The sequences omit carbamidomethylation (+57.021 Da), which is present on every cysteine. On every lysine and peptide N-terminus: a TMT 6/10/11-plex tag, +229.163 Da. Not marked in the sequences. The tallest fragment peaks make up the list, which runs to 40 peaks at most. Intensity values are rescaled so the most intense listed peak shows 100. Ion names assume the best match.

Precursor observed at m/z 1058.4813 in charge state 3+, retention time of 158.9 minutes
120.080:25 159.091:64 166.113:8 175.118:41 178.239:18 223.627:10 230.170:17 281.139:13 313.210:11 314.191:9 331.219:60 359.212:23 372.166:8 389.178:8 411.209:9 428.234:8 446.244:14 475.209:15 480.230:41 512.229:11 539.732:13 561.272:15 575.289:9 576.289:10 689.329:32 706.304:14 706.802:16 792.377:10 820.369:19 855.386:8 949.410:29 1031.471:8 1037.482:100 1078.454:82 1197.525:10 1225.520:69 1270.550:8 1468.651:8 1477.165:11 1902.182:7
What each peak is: 175.118 y1 +R, 331.219 y2 +R, 166.113 y2++, 223.627 y3++ +D, 561.272 y4 +D, 281.139 y4++, 389.178 y6++ +TD, 512.229 y8++ +M(ox)V, 359.212 b1 +E, 446.244 b2 +S, 575.289 b3 +E, 689.329 b4 +N, 820.369 b5 +M, 949.410 b6 +E, 1078.454 b7 +E, 1225.520 b8 +F, 313.210 y2-H2O, 314.191 y2-NH3, 480.230 y8-CH4SO++, 428.234 b2-H2O, 792.377 a5, 1197.525 a8, 372.166 internal-WAN, 120.080 Imm-F, 159.091 Imm-W, 230.170 tag ion
Best candidate: ESENMEEFWANLIGGVDM(ox)VTDDDRR, confident
Molecular formula: C130[13C]4H206N35[15N]O49S2
Calculated monoisotopic mass: 3172.4280 Da
Share of listed intensity explained: 72%
Bonds covered: 14 of 24
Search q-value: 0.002
Termini: one end was not made by the enzyme
Residues whose order the peaks leave open: W9-D17, M18-V19, T20-D21

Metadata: Derived from Felis catus. Sample details: material: kidney cortex. Proteins were cut into peptides with trypsin. The instrument was Orbitrap Fusion Lumos.